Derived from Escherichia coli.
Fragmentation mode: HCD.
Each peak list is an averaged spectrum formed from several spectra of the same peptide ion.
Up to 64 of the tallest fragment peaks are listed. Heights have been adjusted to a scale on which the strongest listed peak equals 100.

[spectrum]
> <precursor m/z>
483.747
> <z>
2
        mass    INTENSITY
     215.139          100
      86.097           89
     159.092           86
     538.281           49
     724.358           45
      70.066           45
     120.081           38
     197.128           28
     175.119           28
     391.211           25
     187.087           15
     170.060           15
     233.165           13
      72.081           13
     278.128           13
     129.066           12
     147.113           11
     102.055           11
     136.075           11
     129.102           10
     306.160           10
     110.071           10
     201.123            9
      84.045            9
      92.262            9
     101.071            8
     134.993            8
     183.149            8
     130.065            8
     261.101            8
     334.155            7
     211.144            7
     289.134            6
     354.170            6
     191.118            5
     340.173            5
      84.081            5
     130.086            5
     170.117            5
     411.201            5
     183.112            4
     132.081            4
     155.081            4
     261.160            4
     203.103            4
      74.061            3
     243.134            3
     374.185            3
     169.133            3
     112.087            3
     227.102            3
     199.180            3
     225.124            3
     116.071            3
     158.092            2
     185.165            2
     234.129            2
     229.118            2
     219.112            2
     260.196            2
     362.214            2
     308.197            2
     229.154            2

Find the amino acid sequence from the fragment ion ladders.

The precursor at m/z 483.747, charge 2+, has a neutral mass of 965.479 Da.

y ions in order from the C-terminus, measured from water plus a proton (19.018):
y1 175.119: +156.101 = R
y2 278.128: +103.009 = C
y3 391.211: +113.083 = L/I
y4 538.281: +147.070 = F
y5 724.358: +186.077 = W
Taking the last y ion from MH+ leaves 242.13 = a gap that may be E + L/I, or K + N (this step gives no order)

Sequence with mass gaps: (242.13 Da)WFLCR. L = Leu or Ile.

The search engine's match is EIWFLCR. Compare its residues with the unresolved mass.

- EI: calculated 242.127, observed 242.13
Its calculated mass is 965.479 Da, and the precursor gives 965.479.

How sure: 99%
Marked peaks: 84.045 Imm-E-H2O, 86.097 Imm-L/I, 102.055 a1, 112.087 Imm-R-NH3, 120.081 Imm-F, 158.092 y1-NH3, 159.092 Imm-W, 175.119 y1, 215.139 a2, 225.124 b2-H2O, 233.165 internal FL-CO, 243.134 b2, 261.101 y2-NH3, 261.160 internal FL, 278.128 y2, 306.160 internal WF-CO, 334.155 internal WF, 354.170 y5-NH3++, 374.185 y3-NH3, 391.211 y3, 411.201 b3-H2O, 538.281 y4, 724.358 y5